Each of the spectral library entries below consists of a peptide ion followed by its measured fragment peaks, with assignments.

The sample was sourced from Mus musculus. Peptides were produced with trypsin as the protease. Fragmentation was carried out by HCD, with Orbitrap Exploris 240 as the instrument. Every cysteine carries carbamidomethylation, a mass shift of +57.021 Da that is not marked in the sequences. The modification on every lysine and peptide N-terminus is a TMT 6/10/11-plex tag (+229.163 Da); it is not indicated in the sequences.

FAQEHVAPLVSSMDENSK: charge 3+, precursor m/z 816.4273
110.071 59 imm(H)
136.076 4
141.102 4 AP-CO internal
169.097 6 AP internal
175.119 3
183.149 15 PL-CO internal
211.144 19 PL internal
221.103 2
230.170 24 intact tag
276.166 3
282.181 3 APL internal
310.212 4 PLV internal
353.255 2
376.275 14 y1
377.238 3 b1
398.719 3
407.724 41
412.716 3 b5-H2O^2
421.221 2
421.721 100 b5^2
441.766 3
448.276 5 b2
457.258 9
463.308 12 y2
471.255 28 b6^2
477.284 3
506.774 37 b7^2
516.261 3
526.818 3
548.340 2 a3
555.301 6 b8^2
560.323 2 y3-NH3
562.338 2
576.334 14 b3
577.351 15 y3
597.845 3
611.842 7 b9^2
673.372 3
677.382 8 a4
688.385 4 y4-H2O
705.376 64 b4
784.445 2
814.440 9 a5
821.420 18 y5
828.486 2
842.436 34 b5
885.424 4
913.510 6 a6
941.504 19 b6
944.523 3
952.461 10 y6
953.560 2
1012.541 19 b7
1039.493 15 y7
1108.514 3 y8-H2O
1126.524 32 y8
1225.594 13 y9
1338.676 5 y10
1418.714 3 y11-NH3
1435.730 14 y11
1473.748 2
1474.757 3
1475.743 4
1506.764 4 y12
Conf.: 0.99

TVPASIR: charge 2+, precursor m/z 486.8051
110.071 37
112.087 11 imm(R-NH3)
115.086 6
116.070 7
120.081 17
136.076 24
155.118 7
158.092 17 y1-NH3
159.092 9
173.128 7
175.119 70 y1
176.159 10
187.144 43
188.159 9
190.053 13
215.139 7
230.170 100 intact tag
234.124 7
271.176 8 y2-NH3
273.134 8
331.218 17 b1
374.223 9
375.235 6 y3
376.275 54
386.204 7
386.260 6
430.286 23 b2
433.296 21
447.314 6
459.312 6
465.314 6
470.954 12
473.328 17
475.344 19
520.329 17
530.314 8
532.367 9
543.325 16 y5
586.846 7
587.347 7
588.429 11
595.365 13
595.696 18
596.032 11
598.376 13 b4
626.364 8
631.337 10
642.393 8 y6
644.354 20
651.879 18
652.381 20
667.398 10 b5-H2O
685.407 23 b5
699.459 8
743.442 7
757.440 20
813.436 9
813.479 10
814.486 23
815.474 28
815.526 9
817.488 16
818.487 18
874.465 6
Conf.: 0.98

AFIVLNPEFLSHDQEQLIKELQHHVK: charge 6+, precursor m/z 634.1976
110.071 63 imm(H)
120.081 11 imm(F)
183.112 4
195.076 5
199.107 15 PE-CO internal
209.139 5
212.103 4 NP internal
225.098 7 SH internal
227.102 24 PE internal
228.134 9 LN internal
230.170 15 intact tag
253.093 4 HD internal
301.207 10 b1
306.705 26 y3^2
307.092 7
340.125 3 SHD internal
352.113 6
374.171 13 PEF internal
375.234 12 y4^2
376.275 33 y1
420.280 5 a2
448.275 47 b2
475.344 47 y2
495.806 5 y6^2
533.364 13 a3
561.359 100 b3
585.834 5
607.842 6
608.094 5
612.402 32 y3
632.432 7 a4
654.063 3 y12^3
660.427 98 b4
672.631 6
672.882 8
691.074 5
696.748 7 y13^3
700.390 4
700.639 7
700.889 6
705.392 4
729.154 10
729.404 16
729.656 11
735.091 12 y14^3
738.956 7 y8^2
749.460 11 y4
773.512 22 b5
780.777 14 y15^3
795.498 6 y9^2
804.116 4
809.787 19 y16^3
847.484 8 y17^3
852.038 6 y10^2
877.520 4 y5
887.554 8 b6
896.506 8 y18^3
916.574 3
963.006 4
980.591 4 y12^2
1044.619 4 y13^2
1083.073 5
1102.134 4 y14^2
1135.615 4
Conf.: 0.99

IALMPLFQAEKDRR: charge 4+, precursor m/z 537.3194
110.071 7
112.087 5 imm(R-NH3)
120.081 30 imm(F)
136.076 6
149.045 14
150.044 4
166.113 19 y2^2
167.055 9
175.119 34 y1
183.149 14 PL-CO internal
211.144 7 PL internal
230.170 18 intact tag
281.051 14
299.061 30
314.194 5 y2-NH3
315.259 5 a1
331.220 16 y2
343.254 14 b1
345.976 6
359.028 4
360.029 5
376.276 11
414.291 54 b2
415.037 5
416.037 23
426.908 5 y8^3
447.315 4
496.954 24 y10^3
499.380 11 a3
502.296 6 y6^2
526.372 4
527.375 100 b3
557.320 4 y7-H2O^2
557.813 8 y7-NH3^2
561.809 7
566.325 7 y7^2
609.843 4
622.340 5
630.421 5 a4
630.853 10 y8-H2O^2
631.348 18 y8-NH3^2
639.859 31 y8^2
649.908 8
657.874 4
658.416 67 b4
663.713 4
664.053 8
666.878 8
687.395 4 y9-H2O^2
687.888 9 y9-NH3^2
696.401 13 y9^2
699.426 5
714.911 6
732.477 5
733.480 8
735.922 10 y10-H2O^2
736.416 21 y10-NH3^2
744.927 40 y10^2
810.450 5 y11^2
868.551 9 b6
902.508 5 y13^2
948.499 7
1061.580 4
1158.636 9
Conf.: 0.99

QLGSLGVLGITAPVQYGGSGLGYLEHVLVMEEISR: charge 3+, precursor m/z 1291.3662
110.071 27 imm(H)
120.081 25
136.076 22 imm(Y)
138.055 36
151.630 9
169.097 10 AP internal
169.134 11 PV-CO internal
175.119 14 y1
197.128 13 PV internal
203.139 9
204.086 12
227.594 13
230.170 33 intact tag
254.149 18
325.187 33 PVQ internal
358.210 9 y3-NH3
358.229 29 b1
367.233 11
442.774 33
471.313 19 b2
499.317 12
504.279 11 y4
527.826 12
528.330 17 b3
615.366 23 b4
630.375 10
633.322 19 y5
634.891 13
661.908 9
710.389 13
728.450 33 b5
737.494 9
764.361 50 y6
785.470 77 b6
823.454 10
856.547 9 a7
863.431 33 y7
884.541 100 b7
976.511 57 y8
997.626 61 b8
997.702 11
1026.208 9
1054.644 96 b9
1075.587 31 y9
1167.727 57 b10
1212.642 40 y10
1263.653 12
1267.649 14
1268.778 33 b11
1283.644 10
1321.801 16 b12-H2O
1339.815 27 b12
1341.686 28 y11
1454.766 20 y12
1629.397 10
1674.856 21 y14
1769.714 12
2046.052 12 y19
2209.387 9
2499.371 11
2811.895 11
2966.660 11
3643.593 9
3925.008 11
Conf.: 0.99

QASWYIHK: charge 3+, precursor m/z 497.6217
110.071 58 imm(H)
119.049 4
120.081 10
133.043 5
136.075 100 imm(Y)
156.077 5
159.091 29 imm(W)
169.133 17
175.119 12
197.128 6
221.128 10
227.102 8
230.169 49 intact tag
249.159 12 YI-CO internal
257.171 46 y2^2
277.154 4 YI internal
305.697 7
358.229 11 b1
359.214 5
362.223 5
376.275 80 y1
391.200 6
418.767 5
429.265 13 b2
436.536 14
473.328 4
486.972 4
487.272 5
487.305 4
489.359 7
492.648 4
505.317 13
513.334 60 y2
516.297 44 b3
519.995 7
558.022 5
560.395 5
567.359 4
581.381 4
581.712 18
588.318 6
590.716 3
591.045 6
604.340 7
604.386 7
610.387 25
612.334 4
626.418 11 y3
636.430 5
655.354 6
674.380 18 a4
684.364 10 b4-H2O
702.375 36 b4
717.423 12
736.380 5
746.459 7
759.427 4
789.480 3 y4
836.516 9
837.445 8 a5
865.440 21 b5
886.062 4
949.567 4
978.519 4 b6
Conf.: 0.99